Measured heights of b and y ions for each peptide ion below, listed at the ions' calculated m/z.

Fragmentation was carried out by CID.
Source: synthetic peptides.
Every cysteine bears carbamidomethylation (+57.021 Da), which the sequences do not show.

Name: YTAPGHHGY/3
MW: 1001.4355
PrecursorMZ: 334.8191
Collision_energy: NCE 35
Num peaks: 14
182.081 4 y(1)
239.103 6 y(2)
257.114 3 y(4) 2+
265.118 18 b(2)
285.625 1 y(5) 2+
314.148 2 b(6) 2+
369.670 100 y(7) 2+
376.162 3 y(3)
382.677 3 b(7) 2+
411.188 10 b(8) 2+
420.193 61 y(8) 2+
513.220 1 y(4)
570.242 3 y(5)
667.295 8 y(6)

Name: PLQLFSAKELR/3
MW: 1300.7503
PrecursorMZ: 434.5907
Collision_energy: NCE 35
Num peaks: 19
175.119 1 y(1)
211.144 11 b(2)
273.174 2 y(4) 2+
288.203 17 y(2)
308.692 2 y(5) 2+
339.203 6 b(3)
352.208 3 y(6) 2+
417.246 9 y(3)
425.743 6 y(7) 2+
452.287 4 b(4)
482.285 20 y(8) 2+
507.785 5 b(9) 2+
545.341 5 y(4)
546.314 100 y(9) 2+
599.355 3 b(5)
602.856 31 y(10) 2+
616.378 2 y(5)
703.410 4 y(6)
850.478 4 y(7)

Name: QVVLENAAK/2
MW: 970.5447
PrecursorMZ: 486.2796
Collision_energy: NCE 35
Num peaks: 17
147.113 6 y(1)
218.150 5 y(2)
228.134 15 b(2)
289.187 5 y(3)
323.182 5 y(6) 2+
327.203 9 b(3)
372.716 49 y(7) 2+
403.230 58 y(4)
422.250 2 y(8) 2+
440.287 3 b(4)
532.273 100 y(5)
569.329 1 b(5)
645.357 77 y(6)
744.425 50 y(7)
754.409 3 b(7)
825.446 13 b(8)
843.493 4 y(8)

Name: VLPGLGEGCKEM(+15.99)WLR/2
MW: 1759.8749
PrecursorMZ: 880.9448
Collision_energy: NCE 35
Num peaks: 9
621.318 1 y(4)
666.382 1 b(7)
750.360 1 y(5)
774.869 100 y(13) 2+
831.411 3 y(14) 2+
1095.507 5 y(8)
1224.550 1 y(9)
1281.571 4 y(10)
1548.730 2 y(13)

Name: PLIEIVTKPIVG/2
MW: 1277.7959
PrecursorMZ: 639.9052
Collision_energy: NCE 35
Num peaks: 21
211.144 25 b(2)
324.228 22 b(3)
385.245 41 y(4)
453.271 53 b(4)
496.313 7 b(9) 2+
513.340 47 y(5)
534.837 7 y(10) 2+
552.855 19 b(10) 2+
566.355 100 b(5)
591.379 3 y(11) 2+
602.389 58 b(11) 2+
614.387 69 y(6)
665.423 76 b(6)
713.456 93 y(7)
766.471 64 b(7)
826.540 47 y(8)
894.566 54 b(8)
955.582 46 y(9)
991.619 3 b(9)
1068.666 37 y(10)
1104.703 37 b(10)

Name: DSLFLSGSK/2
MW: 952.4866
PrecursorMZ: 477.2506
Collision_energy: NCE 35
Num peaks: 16
147.113 2 y(1)
203.066 14 b(2)
234.145 2 y(2)
291.166 11 y(3)
316.150 15 b(3)
319.679 1 y(6) 2+
376.221 19 y(7) 2+
378.198 34 y(4)
419.737 2 y(8) 2+
463.219 24 b(4)
491.282 52 y(5)
576.303 14 b(5)
638.351 100 y(6)
663.335 6 b(6)
751.435 36 y(7)
807.388 3 b(8)

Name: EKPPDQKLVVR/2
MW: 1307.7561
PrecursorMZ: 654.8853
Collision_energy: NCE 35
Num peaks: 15
412.219 1 b(7) 2+
429.264 1 y(7) 2+
477.790 2 y(8) 2+
518.295 3 b(9) 2+
526.317 100 y(9) 2+
567.277 3 b(5)
590.364 10 y(10) 2+
614.435 4 y(5)
742.493 5 y(6)
823.431 1 b(7)
857.520 1 y(7)
954.573 3 y(8)
1035.583 1 b(9)
1051.626 9 y(9)
1134.652 1 b(10)

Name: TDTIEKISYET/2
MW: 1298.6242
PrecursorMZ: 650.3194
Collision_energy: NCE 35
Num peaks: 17
249.108 9 y(2)
412.171 12 y(3)
431.214 6 b(4)
499.203 9 y(4)
526.269 9 b(9) 2+
542.282 15 y(9) 2+
560.256 24 b(5)
590.790 100 b(10) 2+
599.796 6 y(10) 2+
612.288 9 y(5)
688.351 12 b(6)
740.383 18 y(6)
801.435 32 b(7)
869.425 12 y(7)
888.467 32 b(8)
1051.531 35 b(9)
1180.573 21 b(10)

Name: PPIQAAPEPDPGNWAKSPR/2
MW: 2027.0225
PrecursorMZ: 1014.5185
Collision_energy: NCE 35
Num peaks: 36
308.197 7 b(3)
359.204 7 y(3)
436.255 34 b(4)
487.299 4 y(4)
507.293 30 b(5)
558.336 8 y(5)
564.283 1 y(10) 2+
578.330 82 b(6)
612.810 3 y(11) 2+
675.382 4 b(7)
725.857 2 y(13) 2+
744.415 13 y(6)
761.376 2 y(14) 2+
796.894 3 y(15) 2+
804.425 51 b(8)
858.458 7 y(7)
860.924 5 y(16) 2+
901.478 4 b(9)
915.480 6 y(8)
917.466 8 y(17) 2+
927.463 2 b(18) 2+
965.992 13 y(18) 2+
1012.532 1 y(9)
1016.505 3 b(10)
1224.612 43 y(11)
1284.622 1 b(13)
1353.655 2 y(12)
1450.707 100 y(13)
1470.701 2 b(14)
1521.745 23 y(14)
1541.738 2 b(15)
1592.782 11 y(15)
1669.833 5 b(16)
1720.840 4 y(16)
1756.865 2 b(17)
1853.918 2 b(18)

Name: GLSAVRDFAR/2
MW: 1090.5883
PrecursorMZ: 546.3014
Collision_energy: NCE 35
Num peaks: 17
171.113 2 b(2)
175.119 12 y(1)
246.156 2 y(2)
258.145 2 b(3)
329.182 2 b(4)
382.214 2 y(6) 2+
393.224 84 y(3)
417.733 3 y(7) 2+
428.250 1 b(5)
461.249 6 y(8) 2+
508.251 12 y(4)
517.791 3 y(9) 2+
584.352 6 b(6)
664.353 2 y(5)
699.378 100 b(7)
846.447 4 b(8)
917.484 25 b(9)

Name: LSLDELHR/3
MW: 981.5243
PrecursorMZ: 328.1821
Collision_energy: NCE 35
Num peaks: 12
175.119 2 y(1)
201.123 18 b(2)
213.135 9 y(3) 2+
277.656 3 y(4) 2+
312.178 3 y(2)
335.169 4 y(5) 2+
391.711 100 y(6) 2+
425.262 1 y(3)
429.234 1 b(4)
435.227 78 y(7) 2+
554.305 2 y(4)
558.277 2 b(5)

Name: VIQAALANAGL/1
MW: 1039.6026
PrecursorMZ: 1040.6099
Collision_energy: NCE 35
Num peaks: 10
483.293 2 b(5)
558.325 2 y(6)
596.377 8 b(6)
629.362 2 y(7)
667.414 16 b(7)
700.399 2 y(8)
781.457 14 b(8)
828.457 3 y(9)
852.494 100 b(9)
909.515 24 b(10)